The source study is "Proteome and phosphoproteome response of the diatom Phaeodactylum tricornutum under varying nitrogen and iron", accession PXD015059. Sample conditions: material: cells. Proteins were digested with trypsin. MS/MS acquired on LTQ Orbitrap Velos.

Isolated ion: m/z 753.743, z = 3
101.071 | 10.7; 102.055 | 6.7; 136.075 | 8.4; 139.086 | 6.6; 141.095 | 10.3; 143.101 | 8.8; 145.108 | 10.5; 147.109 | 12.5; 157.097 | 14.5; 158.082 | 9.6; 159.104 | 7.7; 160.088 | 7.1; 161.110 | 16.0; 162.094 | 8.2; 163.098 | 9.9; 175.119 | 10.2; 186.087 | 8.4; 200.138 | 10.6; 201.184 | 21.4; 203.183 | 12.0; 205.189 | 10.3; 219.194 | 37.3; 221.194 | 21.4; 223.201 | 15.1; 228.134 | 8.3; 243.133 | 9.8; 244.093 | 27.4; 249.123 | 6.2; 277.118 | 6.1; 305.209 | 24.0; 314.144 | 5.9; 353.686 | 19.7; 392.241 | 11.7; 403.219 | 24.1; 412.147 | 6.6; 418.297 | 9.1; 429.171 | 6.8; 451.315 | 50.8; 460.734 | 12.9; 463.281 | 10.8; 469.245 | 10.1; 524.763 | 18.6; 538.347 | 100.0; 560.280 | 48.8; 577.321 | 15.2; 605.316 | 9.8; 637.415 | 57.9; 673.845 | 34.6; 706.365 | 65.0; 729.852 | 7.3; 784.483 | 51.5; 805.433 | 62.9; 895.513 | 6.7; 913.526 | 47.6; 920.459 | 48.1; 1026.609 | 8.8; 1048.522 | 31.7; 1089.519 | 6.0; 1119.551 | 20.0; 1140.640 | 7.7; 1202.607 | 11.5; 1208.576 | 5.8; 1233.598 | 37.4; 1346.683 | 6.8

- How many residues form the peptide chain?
  It contains 15 residues.

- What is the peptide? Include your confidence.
  [iTRAQ8plex]-SANEVDQANIEFVSK[iTRAQ8plex] [confident]

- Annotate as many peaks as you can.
  101.071 = immonium Q, 102.055 = immonium E, 186.087 = internal AN, 200.138 = internal NI-CO, 228.134 = internal NI, 243.133 = internal IE, 244.093 = internal NE, 249.123 = internal EF-CO, 277.118 = internal EF, 305.209 = whole tag, 314.144 = internal QAN, 392.241 = b1, 429.171 = internal DQAN, 451.315 = y1, 463.281 = b2, 538.347 = y2, 577.321 = b3, 637.415 = y3, 706.365 = b4, 784.483 = y4, 805.433 = b5, 895.513 = y5-H2O, 913.526 = y5, 920.459 = b6, 1026.609 = y6, 1048.522 = b7, 1119.551 = b8, 1140.640 = y7, 1233.598 = b9, 1346.683 = b10

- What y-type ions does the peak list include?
  y1, y2, y3, y4, y5, y6 and y7.

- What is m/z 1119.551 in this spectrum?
  The peak at m/z 1119.551 is assigned to b8, which represents the first 8 residues (SANEVDQA), charge 1+.

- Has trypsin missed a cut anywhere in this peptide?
  Count: 0.